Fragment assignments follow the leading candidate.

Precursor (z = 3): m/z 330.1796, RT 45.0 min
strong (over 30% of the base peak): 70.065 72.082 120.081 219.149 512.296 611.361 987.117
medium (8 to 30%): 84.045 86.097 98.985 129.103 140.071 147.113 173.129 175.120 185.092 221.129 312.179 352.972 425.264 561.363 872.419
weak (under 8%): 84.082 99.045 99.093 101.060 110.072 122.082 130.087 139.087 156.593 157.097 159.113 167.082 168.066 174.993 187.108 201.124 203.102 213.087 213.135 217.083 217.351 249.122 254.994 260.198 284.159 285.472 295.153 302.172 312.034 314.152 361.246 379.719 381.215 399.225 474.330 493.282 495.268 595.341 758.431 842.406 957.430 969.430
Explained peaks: immonium V = 72.08 | immonium E-H2O = 84.05 | immonium L/I = 86.10 | immonium H = 110.07 | immonium F = 120.08 | y(2)^2 = 156.59 | int(VS-CO) = 159.11 | int(SL-CO) = 173.13 | y(1) = 175.12 | int(VS) = 187.11 | int(SL) = 201.12 | a(2) = 203.10 | b(2)-H2O = 213.09 | y(3)^2 = 213.14 | int(TF-CO) = 221.13 | int(TF) = 249.12 | y(2)-NH3 = 295.15 | y(2) = 312.18 | y(6)^2 = 379.72 | y(3) = 425.26 | y(4)-NH3 = 495.27 | y(4) = 512.30 | y(5) = 611.36 | y(6) = 758.43
Best match: ETFVSLHR
Certainty: 99%
Mods: none
Chemical formula: C44H69N13O13
Backbone bonds with an ion: 6 of 7
Species: Homo sapiens
Measured neutral mass: 987.517 Da

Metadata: Taxonomy: Homo sapiens. Recorded for this sample: extract: MHC class I immunoprecipitated peptides. Sample preparation did not include digestion with a protease. MS/MS acquired on orbitrap.